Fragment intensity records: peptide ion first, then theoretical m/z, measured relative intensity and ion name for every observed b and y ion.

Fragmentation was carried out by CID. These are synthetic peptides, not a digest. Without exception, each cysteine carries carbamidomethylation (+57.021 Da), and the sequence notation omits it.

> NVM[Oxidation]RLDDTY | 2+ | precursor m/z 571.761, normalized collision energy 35
182.0812 140 y1
214.1186 80 b2
283.1288 160 y2
361.1540 50 b3
373.1867 10 b6(2+)
398.1558 70 y3
430.7002 40 b7(2+)
481.2240 999 b8(2+)
513.1827 100 y4
514.7395 90 y8(2+)
517.2551 60 b4
626.2668 50 y5
630.3392 220 b5
745.3661 250 b6
782.3679 90 y6
860.3931 270 b7
929.4033 350 y7
961.4407 420 b8

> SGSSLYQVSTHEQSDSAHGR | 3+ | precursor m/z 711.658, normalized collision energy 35
232.0928 20 b3
264.1379 20 y5(2+)
369.1993 30 y3
432.2089 50 b5
440.2365 10 y4
527.2685 60 y5
562.2474 60 y10(2+)
595.2722 30 b6
612.7712 70 y11(2+)
638.7938 10 b12(2+)
642.2954 20 y6
656.2872 320 y12(2+)
702.8231 80 b13(2+)
705.8215 40 y13(2+)
729.3275 60 y7
769.8508 260 y14(2+)
822.3992 40 b8
851.3824 999 y15(2+)
857.3860 20 y8
907.9244 180 y16(2+)
909.4312 20 b9
951.4404 200 y17(2+)
986.4286 20 y9
994.9565 60 y18(2+)
1276.5804 10 b12

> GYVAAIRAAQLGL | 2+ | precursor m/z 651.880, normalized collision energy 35
189.1234 10 y2
221.0921 20 b2
302.2074 170 y3
320.1605 30 b3
391.1976 40 b4
421.2664 10 y8(2+)
430.2660 370 y4
437.2507 20 b9(2+)
456.7849 40 y9(2+)
462.2347 70 b5
492.3035 40 y10(2+)
501.3031 420 y5
541.8376 699 y11(2+)
557.8220 879 b11(2+)
572.3402 190 y6
575.3188 120 b6
586.3328 999 b12(2+)
623.3693 579 y12(2+)
728.4413 170 y7
731.4199 170 b7
802.4570 110 b8
841.5254 120 y8
873.4941 659 b9
912.5625 70 y9
983.5997 70 y10
1001.5527 519 b10
1082.6681 20 y11
1114.6367 60 b11
1171.6582 20 b12

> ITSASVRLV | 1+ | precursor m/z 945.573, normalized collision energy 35
373.2082 10 b4
387.2714 40 y3
460.2402 20 b5
486.3398 60 y4
559.3086 60 b6
573.3719 50 y5
644.4090 90 y6
715.4097 999 b7
731.4410 80 y7
828.4938 320 b8
832.4887 30 y8

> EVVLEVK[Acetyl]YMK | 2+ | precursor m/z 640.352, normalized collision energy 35
229.1183 110 b2
278.1533 90 y2
328.1867 130 b3
441.2166 500 y3
476.7622 180 y7(2+)
526.2964 290 y8(2+)
570.3134 130 b5
575.8307 30 y9(2+)
611.3221 709 y4
669.3818 90 b6
710.3906 689 y5
839.4332 999 y6
952.5172 599 y7
1002.5506 80 b8
1051.5856 360 y8
1133.5911 190 b9

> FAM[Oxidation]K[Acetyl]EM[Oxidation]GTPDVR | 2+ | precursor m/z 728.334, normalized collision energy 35
274.1874 529 y2
366.1482 30 b3
389.2143 30 y3
485.7041 10 b8(2+)
486.2671 999 y4
536.2537 60 b4
545.7635 10 y9(2+)
587.3148 160 y5
619.2812 360 y10(2+)
641.2781 20 b11(2+)
644.3362 260 y6
654.7997 60 y11(2+)
665.2963 150 b5
791.3716 210 y7
812.3317 130 b6
869.3532 50 b7
920.4142 190 y8
970.4009 480 b8
1090.5198 120 y9
1182.4806 160 b10
1237.5552 20 y10
1281.5490 70 b11

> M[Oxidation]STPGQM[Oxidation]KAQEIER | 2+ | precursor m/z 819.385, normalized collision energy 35
235.0747 21 b2
304.1616 32 y2
336.1224 11 b3
417.2456 63 y3
447.1964 21 b8(2+)
546.2882 63 y4
603.3008 32 y10(2+)
611.2656 21 b11(2+)
651.8271 999 y11(2+)
667.8076 21 b12(2+)
674.3468 84 y5
702.3510 242 y12(2+)
732.3289 32 b13(2+)
745.3839 221 y6
765.2906 105 b7
873.4789 74 y7
893.3856 21 b8
964.4227 21 b9
1020.5143 74 y8
1092.4812 21 b10
1148.5729 32 y9
1205.5942 32 y10
1221.5238 42 b11
1302.6471 242 y11
1463.6505 53 b13

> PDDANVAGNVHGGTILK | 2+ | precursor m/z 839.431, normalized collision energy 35
260.1969 30 y2
328.1139 120 b3
373.2809 30 y3
399.1510 110 b4
412.7531 20 y8(2+)
469.7745 20 y9(2+)
474.3286 30 y4
498.2853 40 y10(2+)
513.1940 150 b5
531.3501 80 y5
533.8038 40 y11(2+)
545.7493 20 b11(2+)
574.2599 20 b12(2+)
583.3380 20 y12(2+)
588.3715 280 y6
602.7707 20 b13(2+)
612.2624 300 b6
640.3595 40 y13(2+)
653.2946 50 b14(2+)
675.8781 190 y14(2+)
683.2995 120 b7
709.8366 80 b15(2+)
725.4304 420 y7
733.3915 370 y15(2+)
740.3210 50 b8
766.3786 140 b16(2+)
790.9050 60 y16(2+)
824.4988 140 y8
854.3639 20 b9
938.5418 110 y9
953.4323 110 b10
995.5632 649 y10
1066.6003 999 y11
1090.4912 250 b11
1147.5127 60 b12
1165.6688 170 y12
1204.5342 30 b13
1279.7117 130 y13
1305.5818 30 b14
1350.7488 30 y14
1418.6659 90 b15
1465.7758 20 y15
1531.7500 40 b16

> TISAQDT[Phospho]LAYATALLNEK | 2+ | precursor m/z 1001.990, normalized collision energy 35
302.1711 20 b3
373.2082 140 b4
390.1983 300 y3
501.2667 100 b5
503.2824 699 y4
511.7795 40 y9(2+)
547.2980 10 y10(2+)
616.2937 999 b6
687.4036 320 y6
694.3470 30 y12(2+)
751.8605 120 y13(2+)
788.4512 40 y7
797.3077 50 b7
815.8898 120 y14(2+)
851.4084 190 y15(2+)
859.4883 40 y8
894.9244 639 y16(2+)
951.4664 80 y17(2+)
981.4289 30 b9
1022.5517 20 y9
1093.5887 30 y10
1206.6729 20 y11
1215.5293 40 b11
1387.6141 260 b13
1500.6981 110 b14
1502.7139 210 y13
1613.7822 110 b15
1630.7723 50 y14
1701.8094 20 y15
1727.8252 100 b16
1788.8416 70 y16
1856.8678 50 b17

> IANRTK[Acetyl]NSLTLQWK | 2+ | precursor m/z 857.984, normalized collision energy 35
299.1714 20 b3
333.1921 350 y2
438.2529 20 y7(2+)
455.2725 100 b4
461.2507 110 y3
464.2540 20 b8(2+)
520.7960 30 b9(2+)
556.3202 40 b5
571.3198 130 b10(2+)
574.3348 150 y4
627.8619 50 b11(2+)
675.3824 280 y5
691.8912 80 b12(2+)
708.9016 50 y11(2+)
726.4257 170 b6
765.9230 110 y12(2+)
784.9308 400 b13(2+)
788.4665 70 y6
801.4415 50 y13(2+)
840.4686 509 b7
875.4985 80 y7
927.5007 130 b8
989.5414 80 y8
1040.5847 460 b9
1141.6324 360 b10
1159.6470 40 y9
1254.7164 649 b11
1260.6947 70 y10
1382.7750 999 b12
1568.8544 140 b13

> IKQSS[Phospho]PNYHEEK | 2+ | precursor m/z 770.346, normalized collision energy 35
242.1863 20 b2
276.1554 30 y2
370.2449 60 b3
405.1980 10 y3
542.2569 50 y4
568.2502 10 b9(2+)
624.2753 10 b5
632.7715 60 b10(2+)
697.2928 80 b11(2+)
705.3203 60 y5
713.8036 60 y11(2+)
721.3280 999 b6
835.3710 30 b7
916.4159 260 y7
998.4343 30 b8
1083.4143 10 y8
1135.4932 60 b9
1170.4463 50 y9
1264.5358 20 b10